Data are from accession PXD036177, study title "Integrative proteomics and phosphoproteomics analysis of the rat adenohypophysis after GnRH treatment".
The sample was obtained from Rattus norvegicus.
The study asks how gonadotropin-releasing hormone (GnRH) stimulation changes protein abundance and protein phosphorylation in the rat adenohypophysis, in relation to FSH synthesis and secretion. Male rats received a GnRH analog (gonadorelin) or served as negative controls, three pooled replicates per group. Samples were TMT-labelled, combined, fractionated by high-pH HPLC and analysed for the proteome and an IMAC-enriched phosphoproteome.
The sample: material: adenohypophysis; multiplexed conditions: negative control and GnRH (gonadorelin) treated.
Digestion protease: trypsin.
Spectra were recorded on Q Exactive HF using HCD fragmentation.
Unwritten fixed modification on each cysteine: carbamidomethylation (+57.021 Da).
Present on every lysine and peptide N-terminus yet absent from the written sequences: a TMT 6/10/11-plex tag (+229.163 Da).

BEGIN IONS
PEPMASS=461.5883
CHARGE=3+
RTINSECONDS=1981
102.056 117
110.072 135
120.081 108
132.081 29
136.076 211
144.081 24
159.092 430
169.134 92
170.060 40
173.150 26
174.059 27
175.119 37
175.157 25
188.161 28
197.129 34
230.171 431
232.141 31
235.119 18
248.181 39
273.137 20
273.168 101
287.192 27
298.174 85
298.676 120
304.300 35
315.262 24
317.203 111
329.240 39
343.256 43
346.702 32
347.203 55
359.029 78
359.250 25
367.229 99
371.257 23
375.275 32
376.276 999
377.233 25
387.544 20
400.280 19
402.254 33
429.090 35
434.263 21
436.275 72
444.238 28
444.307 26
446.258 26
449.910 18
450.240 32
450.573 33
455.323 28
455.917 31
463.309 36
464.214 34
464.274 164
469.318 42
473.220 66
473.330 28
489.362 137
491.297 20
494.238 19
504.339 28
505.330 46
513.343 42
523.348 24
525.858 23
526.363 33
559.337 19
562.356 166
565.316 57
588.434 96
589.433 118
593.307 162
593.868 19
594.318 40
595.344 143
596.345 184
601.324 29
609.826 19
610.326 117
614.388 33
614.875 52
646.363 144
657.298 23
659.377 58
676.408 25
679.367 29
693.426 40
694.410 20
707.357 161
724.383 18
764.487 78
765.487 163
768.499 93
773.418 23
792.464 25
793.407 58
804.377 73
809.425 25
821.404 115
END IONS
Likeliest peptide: SFENNWK (prob. 98%)
Mass error: +2.5 ppm; Explained intensity: 48%; Bonds covered: 6 of 6; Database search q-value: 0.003; From protein: ATP-dependent 6-phosphofructokinase, liver type (Pfkl, P30835); Organism: Rattus norvegicus; Precursor neutral mass: 1381.743 Da; Order not shown by the fragments: none
Fragment ions:
376.276: y1
230.171: cleaved tag
159.092: imm(W)
562.356: y2
464.274: b2
593.307: b3
707.357: b4
102.056: imm(E)
821.404: b5
317.203: b1
120.081: imm(F)
273.168: y2-NH3++
804.377: b5-NH3
436.275: a2
793.407: a5
659.377: y3-NH3
565.316: a3
455.917: prec-NH3+++
679.367: a4
446.258: b2-H2O
676.408: y3
359.250: y1-NH3
773.418: y4-NH3